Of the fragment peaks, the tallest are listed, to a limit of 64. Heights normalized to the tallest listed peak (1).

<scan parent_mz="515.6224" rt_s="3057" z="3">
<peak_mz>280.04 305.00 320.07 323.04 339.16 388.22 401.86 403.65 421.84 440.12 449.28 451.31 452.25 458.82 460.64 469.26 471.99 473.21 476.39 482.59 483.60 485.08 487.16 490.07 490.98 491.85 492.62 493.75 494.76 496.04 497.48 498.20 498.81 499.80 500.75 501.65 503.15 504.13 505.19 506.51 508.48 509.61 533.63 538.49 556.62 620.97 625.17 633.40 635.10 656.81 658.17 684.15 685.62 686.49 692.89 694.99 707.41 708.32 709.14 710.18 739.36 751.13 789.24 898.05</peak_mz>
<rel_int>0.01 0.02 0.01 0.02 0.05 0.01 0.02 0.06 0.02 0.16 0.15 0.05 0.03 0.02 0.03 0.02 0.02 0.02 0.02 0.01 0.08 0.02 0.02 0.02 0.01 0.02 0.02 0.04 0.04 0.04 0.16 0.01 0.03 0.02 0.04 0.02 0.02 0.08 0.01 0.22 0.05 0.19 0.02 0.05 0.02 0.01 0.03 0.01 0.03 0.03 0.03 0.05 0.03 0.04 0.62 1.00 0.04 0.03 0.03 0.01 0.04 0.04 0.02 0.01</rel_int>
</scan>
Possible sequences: {"(tmtpro)-RSEENSSK(tmtpro)": "good"}
Elemental formula: C51[13C]14H111N15[15N]4O23; Calculated mass: 1543.8451 Da; Intensity explained: 8%; Backbone bonds with an ion: 3 of 7; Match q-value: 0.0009; Neutral mass: 1543.845 Da; Residues whose order the peaks leave open: R1-E4, N5-S6
Peak labels: y1 451.31 | parent-H2O^3+ 509.61 | y2 538.49 | y4 739.36

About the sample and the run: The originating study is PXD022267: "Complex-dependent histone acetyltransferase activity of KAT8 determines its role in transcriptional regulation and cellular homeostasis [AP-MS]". The specimen is from Homo sapiens. Conditions of this sample: strain: THP-1; material: cells, anti-FLAG immunoprecipitate; treatment: anti-FLAG pull-down; mixed bait: parental, FLAG-KANSL2, FLAG-KANSL3, FLAG-KAT8. Proteolytic enzyme: trypsin. Fragment spectra were generated by CID and measured on Orbitrap Fusion Lumos. Fragment m/z values are accurate only to about 0.5.